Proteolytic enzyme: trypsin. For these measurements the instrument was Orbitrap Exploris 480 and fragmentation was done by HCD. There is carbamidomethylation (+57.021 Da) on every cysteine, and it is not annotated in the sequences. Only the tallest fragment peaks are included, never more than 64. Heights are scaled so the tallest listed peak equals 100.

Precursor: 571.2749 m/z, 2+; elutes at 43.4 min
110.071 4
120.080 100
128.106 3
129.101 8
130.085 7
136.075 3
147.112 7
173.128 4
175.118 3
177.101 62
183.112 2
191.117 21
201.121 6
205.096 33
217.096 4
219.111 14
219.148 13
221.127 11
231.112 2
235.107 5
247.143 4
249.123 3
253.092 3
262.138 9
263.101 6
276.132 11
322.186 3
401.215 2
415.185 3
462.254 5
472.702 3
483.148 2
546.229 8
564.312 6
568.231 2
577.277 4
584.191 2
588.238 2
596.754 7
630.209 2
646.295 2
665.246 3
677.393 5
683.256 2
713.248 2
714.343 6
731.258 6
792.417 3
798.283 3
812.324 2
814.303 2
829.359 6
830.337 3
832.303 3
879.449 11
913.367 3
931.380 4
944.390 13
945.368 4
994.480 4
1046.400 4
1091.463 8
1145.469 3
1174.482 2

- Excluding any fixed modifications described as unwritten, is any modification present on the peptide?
  No, nothing to report.

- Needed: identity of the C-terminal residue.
  It is arginine (R).

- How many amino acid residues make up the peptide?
  Residue count: 9.

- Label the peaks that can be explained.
  175.118  y1
322.186  y2
564.312  y4
677.393  y5
792.417  y6
879.449  y7
994.480  y8
263.101  b2
235.107  a2
120.080  imm F

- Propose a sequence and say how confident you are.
  FDSDIIEFR, probability 0.99

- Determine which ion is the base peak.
  Identity of m/z 120.080: imm F - the immonium ion of phenylalanine.